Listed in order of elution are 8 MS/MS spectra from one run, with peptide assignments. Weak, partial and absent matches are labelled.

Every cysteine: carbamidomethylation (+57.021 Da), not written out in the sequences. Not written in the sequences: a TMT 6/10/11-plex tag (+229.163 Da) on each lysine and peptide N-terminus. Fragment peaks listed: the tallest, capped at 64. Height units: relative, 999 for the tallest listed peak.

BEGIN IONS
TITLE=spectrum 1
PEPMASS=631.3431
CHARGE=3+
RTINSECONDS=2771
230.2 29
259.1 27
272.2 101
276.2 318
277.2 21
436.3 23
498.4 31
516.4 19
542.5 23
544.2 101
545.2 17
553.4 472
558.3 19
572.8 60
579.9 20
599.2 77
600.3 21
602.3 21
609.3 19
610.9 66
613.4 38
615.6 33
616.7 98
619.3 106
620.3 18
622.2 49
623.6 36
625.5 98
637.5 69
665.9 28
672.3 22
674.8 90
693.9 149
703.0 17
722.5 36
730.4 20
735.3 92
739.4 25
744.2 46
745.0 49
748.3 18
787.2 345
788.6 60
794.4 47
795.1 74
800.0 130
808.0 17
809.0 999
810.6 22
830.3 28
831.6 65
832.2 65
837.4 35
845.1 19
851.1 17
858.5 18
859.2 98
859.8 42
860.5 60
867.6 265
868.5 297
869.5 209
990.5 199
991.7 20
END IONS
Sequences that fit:
1) GQEQDKELTETR (prob. 99%)
Elemental formula: C73[13C]8H136N20[15N]2O29
Share of listed intensity explained: 57%
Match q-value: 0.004
Fragment assignments: 809.0 -> b10^2 | 553.4 -> y7^2 | 787.2 -> b5 | 276.2 -> y2 | 693.9 -> b8^2 | 800.0 -> b10-H2O^2 | 619.3 -> y5 | 544.2 -> b3 | 859.2 -> b11^2 | 625.5 -> parent-H2O^3 | 735.3 -> b9-H2O^2 | 674.8 -> y9^2 | 637.5 -> b7^2 | 610.9 -> y8^2 | 572.8 -> b6^2 | 739.4 -> y10^2 | 672.3 -> b4 | 748.3 -> y6 | 620.3 -> y5 M+1 | 545.2 -> b3 M+1

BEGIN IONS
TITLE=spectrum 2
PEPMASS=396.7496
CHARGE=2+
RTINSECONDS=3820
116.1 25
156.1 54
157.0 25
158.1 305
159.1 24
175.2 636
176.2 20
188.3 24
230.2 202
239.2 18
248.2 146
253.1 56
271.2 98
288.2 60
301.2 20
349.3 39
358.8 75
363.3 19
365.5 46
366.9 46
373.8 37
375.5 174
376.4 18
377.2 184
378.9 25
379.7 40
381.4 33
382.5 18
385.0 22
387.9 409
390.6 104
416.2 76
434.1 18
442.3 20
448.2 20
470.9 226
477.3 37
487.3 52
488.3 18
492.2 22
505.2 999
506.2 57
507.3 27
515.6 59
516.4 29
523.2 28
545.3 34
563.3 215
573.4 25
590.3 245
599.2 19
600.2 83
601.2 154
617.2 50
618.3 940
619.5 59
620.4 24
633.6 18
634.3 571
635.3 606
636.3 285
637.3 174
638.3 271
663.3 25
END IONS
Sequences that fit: none found

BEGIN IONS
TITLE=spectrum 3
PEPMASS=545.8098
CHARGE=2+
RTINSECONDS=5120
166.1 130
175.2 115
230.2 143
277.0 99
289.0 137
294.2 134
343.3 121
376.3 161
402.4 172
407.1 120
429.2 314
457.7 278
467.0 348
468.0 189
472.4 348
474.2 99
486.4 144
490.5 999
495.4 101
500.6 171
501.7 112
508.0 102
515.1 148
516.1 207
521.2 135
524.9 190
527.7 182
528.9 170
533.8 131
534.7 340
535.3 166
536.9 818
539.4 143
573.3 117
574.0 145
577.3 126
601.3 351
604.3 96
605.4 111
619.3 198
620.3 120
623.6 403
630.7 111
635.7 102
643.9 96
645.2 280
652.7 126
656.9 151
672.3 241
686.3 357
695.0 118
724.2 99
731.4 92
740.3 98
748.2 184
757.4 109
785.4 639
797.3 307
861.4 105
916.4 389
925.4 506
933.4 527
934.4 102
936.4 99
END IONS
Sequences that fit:
1) LEEALMR (prob. 90%)
Elemental formula: C44[13C]4H84N11[15N]O14S
Share of listed intensity explained: 27%
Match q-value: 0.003
Fragment assignments: 536.9 -> parent-H2O^2 | 785.4 -> b5 | 916.4 -> b6 | 601.3 -> b3 | 472.4 -> b2 | 672.3 -> b4 | 619.3 -> y5 | 748.2 -> y6 | 343.3 -> b1 | 573.3 -> a3 | 175.2 -> y1 | 757.4 -> a5

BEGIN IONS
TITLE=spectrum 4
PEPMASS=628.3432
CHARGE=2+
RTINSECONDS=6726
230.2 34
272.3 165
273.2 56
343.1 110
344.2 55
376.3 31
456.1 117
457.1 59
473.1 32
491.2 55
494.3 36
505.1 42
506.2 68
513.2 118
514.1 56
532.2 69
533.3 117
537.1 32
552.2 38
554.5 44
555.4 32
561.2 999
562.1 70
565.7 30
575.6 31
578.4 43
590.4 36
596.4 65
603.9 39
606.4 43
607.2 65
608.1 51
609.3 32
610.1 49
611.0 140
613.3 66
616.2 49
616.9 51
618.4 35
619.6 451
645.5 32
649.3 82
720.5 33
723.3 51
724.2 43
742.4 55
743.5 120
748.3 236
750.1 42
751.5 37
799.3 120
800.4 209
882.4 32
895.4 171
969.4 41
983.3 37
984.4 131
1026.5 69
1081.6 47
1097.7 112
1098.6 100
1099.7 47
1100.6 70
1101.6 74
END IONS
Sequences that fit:
1) GSGFAVFWR (prob. 95%)
Elemental formula: C58[13C]4H87N14[15N]O13
Share of listed intensity explained: 23%
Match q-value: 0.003
Fragment assignments: 619.6 -> parent-H2O^2 | 748.3 -> b6 | 895.4 -> b7 | 343.1 -> y2-H2O | 649.3 -> b5 | 607.2 -> y4 | 491.2 -> y3-NH3 | 1081.6 -> b8 | 578.4 -> b4 | 969.4 -> y8 | 882.4 -> y7

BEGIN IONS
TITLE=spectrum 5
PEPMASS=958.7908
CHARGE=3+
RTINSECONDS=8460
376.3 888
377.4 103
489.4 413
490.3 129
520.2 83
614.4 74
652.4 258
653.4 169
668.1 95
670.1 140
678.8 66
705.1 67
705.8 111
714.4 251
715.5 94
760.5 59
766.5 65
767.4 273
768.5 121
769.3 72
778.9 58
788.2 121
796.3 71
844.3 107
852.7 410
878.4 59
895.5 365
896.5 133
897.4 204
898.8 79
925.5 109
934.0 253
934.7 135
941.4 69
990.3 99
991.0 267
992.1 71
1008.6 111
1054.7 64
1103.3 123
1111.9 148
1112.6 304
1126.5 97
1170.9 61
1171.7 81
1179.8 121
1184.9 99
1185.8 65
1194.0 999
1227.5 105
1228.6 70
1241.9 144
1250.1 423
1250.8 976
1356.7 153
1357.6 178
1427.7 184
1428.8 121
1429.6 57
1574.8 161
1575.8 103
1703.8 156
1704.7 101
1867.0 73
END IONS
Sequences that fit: no peptide assigned

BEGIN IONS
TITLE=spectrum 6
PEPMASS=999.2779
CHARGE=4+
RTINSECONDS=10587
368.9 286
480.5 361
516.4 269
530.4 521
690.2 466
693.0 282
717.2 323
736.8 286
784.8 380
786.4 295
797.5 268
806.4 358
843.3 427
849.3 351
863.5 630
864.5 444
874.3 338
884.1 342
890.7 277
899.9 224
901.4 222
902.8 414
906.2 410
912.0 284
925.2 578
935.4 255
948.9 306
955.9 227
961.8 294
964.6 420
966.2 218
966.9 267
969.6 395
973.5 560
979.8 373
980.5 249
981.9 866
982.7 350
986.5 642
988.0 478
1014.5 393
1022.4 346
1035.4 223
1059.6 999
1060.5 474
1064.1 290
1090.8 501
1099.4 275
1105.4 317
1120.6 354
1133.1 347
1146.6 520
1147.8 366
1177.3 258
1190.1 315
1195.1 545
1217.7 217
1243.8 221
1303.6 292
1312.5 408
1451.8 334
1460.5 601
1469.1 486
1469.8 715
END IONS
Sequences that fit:
1) LFNMQPVPTNTLVINSDWALMANTLSSSTQNK (prob. 75%)
Fragment assignments: 1059.6 -> b7 | 863.5 -> b5 | 1060.5 -> b7 M+1 | 864.5 -> b5 M+1 | 1312.5 -> y22^2 | 806.4 -> y5 | 1099.4 -> y18^2 | 1177.3 -> b19-H2O^2

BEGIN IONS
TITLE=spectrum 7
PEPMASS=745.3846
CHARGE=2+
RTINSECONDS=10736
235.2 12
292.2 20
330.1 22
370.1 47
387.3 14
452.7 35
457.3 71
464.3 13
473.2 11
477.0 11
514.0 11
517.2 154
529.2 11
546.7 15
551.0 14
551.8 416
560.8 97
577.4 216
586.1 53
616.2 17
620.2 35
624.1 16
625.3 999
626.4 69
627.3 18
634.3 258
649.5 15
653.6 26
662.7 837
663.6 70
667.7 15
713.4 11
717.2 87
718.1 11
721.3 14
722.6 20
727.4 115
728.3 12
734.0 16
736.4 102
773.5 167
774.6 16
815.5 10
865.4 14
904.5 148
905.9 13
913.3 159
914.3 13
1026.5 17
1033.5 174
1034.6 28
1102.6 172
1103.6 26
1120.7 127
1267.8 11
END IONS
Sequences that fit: unassigned

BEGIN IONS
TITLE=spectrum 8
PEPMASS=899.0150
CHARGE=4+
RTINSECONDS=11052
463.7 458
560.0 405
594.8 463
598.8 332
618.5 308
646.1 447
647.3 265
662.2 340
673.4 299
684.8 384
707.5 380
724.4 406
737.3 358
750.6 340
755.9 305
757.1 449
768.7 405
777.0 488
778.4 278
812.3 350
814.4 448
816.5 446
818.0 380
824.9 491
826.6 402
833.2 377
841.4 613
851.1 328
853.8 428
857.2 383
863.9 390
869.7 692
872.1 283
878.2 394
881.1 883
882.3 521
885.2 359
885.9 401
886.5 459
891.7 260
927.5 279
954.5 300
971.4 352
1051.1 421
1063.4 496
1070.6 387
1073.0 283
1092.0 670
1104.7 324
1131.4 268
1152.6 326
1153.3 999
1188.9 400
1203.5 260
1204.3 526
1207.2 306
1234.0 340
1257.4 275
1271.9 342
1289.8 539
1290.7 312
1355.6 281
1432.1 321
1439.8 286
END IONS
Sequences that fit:
1) TLGAALLGYVTPPAVGLPPPVGPGVDPLAAADQLR (prob. 60%)
Fragment assignments: 869.7 -> b7 | 1289.8 -> b11 | 885.9 -> y18^2 | 1188.9 -> b10 | 1152.6 -> y24^2 | 1290.7 -> b11 M+1 | 954.5 -> y9 | 673.4 -> y6 | 1203.5 -> y25^2

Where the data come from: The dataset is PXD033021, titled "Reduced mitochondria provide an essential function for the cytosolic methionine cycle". The sample is from Paratrimastix pyriformis. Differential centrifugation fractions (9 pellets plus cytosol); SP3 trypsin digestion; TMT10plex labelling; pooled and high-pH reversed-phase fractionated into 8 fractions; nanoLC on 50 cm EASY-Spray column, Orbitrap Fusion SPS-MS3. The sample: material: cells; tmt channels: differential centrifugation subcellular fractions (LOPIT). The protein sample was treated with trypsin for digestion. Precursors were fragmented using CID; instrument: Orbitrap Fusion. Fragment masses are of low resolution, good to about 0.5 m/z.